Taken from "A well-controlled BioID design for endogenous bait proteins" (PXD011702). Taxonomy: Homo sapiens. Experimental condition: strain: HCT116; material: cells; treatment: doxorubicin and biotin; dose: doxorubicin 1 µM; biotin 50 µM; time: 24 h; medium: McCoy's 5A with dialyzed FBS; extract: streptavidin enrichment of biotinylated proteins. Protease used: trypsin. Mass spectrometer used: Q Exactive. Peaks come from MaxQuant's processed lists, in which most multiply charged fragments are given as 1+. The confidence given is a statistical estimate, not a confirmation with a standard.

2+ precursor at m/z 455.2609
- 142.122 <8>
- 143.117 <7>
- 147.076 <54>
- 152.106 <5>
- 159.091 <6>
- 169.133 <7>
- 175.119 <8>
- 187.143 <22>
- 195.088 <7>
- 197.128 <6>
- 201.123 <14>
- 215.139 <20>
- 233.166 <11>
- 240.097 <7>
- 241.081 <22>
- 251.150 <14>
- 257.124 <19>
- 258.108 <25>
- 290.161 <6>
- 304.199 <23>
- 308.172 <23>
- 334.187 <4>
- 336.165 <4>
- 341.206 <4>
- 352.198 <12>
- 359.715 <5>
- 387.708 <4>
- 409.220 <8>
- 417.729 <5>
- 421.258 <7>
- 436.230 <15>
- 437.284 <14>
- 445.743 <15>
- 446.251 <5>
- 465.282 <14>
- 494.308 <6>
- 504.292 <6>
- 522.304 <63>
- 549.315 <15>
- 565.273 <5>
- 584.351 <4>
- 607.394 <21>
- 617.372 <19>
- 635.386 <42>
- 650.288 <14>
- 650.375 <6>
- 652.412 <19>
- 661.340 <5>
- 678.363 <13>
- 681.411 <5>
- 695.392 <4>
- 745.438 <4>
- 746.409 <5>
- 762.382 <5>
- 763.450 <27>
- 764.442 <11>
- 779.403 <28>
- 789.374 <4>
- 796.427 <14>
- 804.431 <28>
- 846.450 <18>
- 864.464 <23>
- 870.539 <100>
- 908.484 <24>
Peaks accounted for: 147.08 y1, 796.43 y7, 215.14 b2, 465.28 b4, 522.30 b5, 635.39 b6, 763.45 b7, 257.12 y2-H2O, 258.11 y2-NH3, 565.27 y5-NH3, 678.36 y6-NH3, 779.40 y7-NH3, 197.13 b2-H2O, 504.29 b5-H2O, 617.37 b6-H2O, 745.44 b7-H2O, 187.14 a2, 437.28 a4, 494.31 a5, 607.39 a6, 446.25 parent-H2O(2+), 308.17 int LHG, 334.19 int TLH-H2O, 352.20 int TLH, 409.22 int TLHG, 421.26 int LHGL, 436.23 int HGLQ
Plausible peptides: {"LTLHGLQQ": "almost certain"}
PTMs: none | Calculated monoisotopic mass: 908.5080 Da | Error: -0.8 ppm | Intensity explained: 51% | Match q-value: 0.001 | Precursor neutral mass: 908.507 Da | Peptide ends: one end was not made by the enzyme | Order not fixed by the main ion series: L3-H4